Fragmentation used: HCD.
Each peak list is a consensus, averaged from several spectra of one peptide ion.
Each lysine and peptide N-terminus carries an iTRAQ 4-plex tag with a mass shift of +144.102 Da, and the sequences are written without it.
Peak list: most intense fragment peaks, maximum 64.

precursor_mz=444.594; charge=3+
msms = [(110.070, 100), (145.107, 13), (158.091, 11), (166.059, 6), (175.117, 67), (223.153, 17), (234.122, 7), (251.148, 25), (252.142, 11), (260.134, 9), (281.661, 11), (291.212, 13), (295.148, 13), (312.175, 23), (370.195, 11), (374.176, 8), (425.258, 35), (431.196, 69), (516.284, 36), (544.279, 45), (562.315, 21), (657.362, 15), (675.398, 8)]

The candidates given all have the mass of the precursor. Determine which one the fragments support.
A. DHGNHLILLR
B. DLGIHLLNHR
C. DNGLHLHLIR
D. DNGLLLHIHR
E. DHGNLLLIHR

D, peptide DNGLLLHIHR.

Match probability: 99%
Interpreted peaks: immonium H = 110.07, cleaved tag = 145.11, y1-17 = 158.09, y1 = 175.12, int. LH-28 = 223.15, int. LH = 251.15, b1 = 260.13, y4^2 = 281.66, y2-17 = 295.15, y2 = 312.18, b2 = 374.18, y3 = 425.26, b3 = 431.20, a4 = 516.28, b4 = 544.28, y4 = 562.32, b5 = 657.36, y5 = 675.40